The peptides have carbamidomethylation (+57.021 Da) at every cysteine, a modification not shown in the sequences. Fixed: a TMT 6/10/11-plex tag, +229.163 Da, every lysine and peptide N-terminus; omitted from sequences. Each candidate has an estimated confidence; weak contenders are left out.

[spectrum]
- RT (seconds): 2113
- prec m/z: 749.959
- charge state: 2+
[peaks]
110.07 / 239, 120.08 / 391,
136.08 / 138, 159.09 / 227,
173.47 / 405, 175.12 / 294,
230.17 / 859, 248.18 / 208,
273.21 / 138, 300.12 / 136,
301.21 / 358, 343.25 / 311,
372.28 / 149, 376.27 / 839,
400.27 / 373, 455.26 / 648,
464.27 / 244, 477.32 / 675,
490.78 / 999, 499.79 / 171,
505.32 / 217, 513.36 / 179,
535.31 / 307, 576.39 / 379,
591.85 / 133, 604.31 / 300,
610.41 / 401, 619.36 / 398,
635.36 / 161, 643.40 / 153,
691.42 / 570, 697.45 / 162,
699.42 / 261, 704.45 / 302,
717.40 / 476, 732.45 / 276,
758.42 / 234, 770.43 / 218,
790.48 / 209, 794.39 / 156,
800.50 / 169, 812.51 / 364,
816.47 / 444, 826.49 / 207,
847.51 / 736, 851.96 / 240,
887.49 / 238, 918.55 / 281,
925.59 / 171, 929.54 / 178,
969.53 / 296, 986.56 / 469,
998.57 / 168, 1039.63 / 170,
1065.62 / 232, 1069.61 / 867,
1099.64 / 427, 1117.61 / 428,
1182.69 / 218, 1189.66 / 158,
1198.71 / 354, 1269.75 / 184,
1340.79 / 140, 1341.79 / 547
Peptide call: AVLGELINLATR
How sure: 0.99
Calculated monoisotopic mass: 1497.9082 Da
Matched intensity: 25%
Bond coverage: 9 of 11
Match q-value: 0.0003
From protein: CAP-Gly domain-containing protein (CTHT_0006840, G0RYI7)
Location: 1248-1259
Species: Chaetomium thermophilum
Observed mass: 1497.903 Da
Labelled peaks: 175.12 is y1, 800.50 is y7, 929.54 is y8, 986.56 is y9, 1099.64 is y10, 1198.71 is y11, 301.21 is b1, 400.27 is b2, 513.36 is b3, 699.42 is b5, 812.51 is b6, 925.59 is b7, 1039.63 is b8, 969.53 is y9-17, 273.21 is a1, 372.28 is a2, 230.17 is whole tag

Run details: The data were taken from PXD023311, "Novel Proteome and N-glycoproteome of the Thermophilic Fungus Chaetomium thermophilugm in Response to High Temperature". The sample was sourced from Thermochaetoides thermophila. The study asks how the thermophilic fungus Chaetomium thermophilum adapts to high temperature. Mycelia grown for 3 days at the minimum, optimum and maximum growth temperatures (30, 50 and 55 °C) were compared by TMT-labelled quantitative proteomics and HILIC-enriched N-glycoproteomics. Proteolysis was carried out with trypsin. The instrument in this experiment was Q Exactive Plus; ions were fragmented by HCD.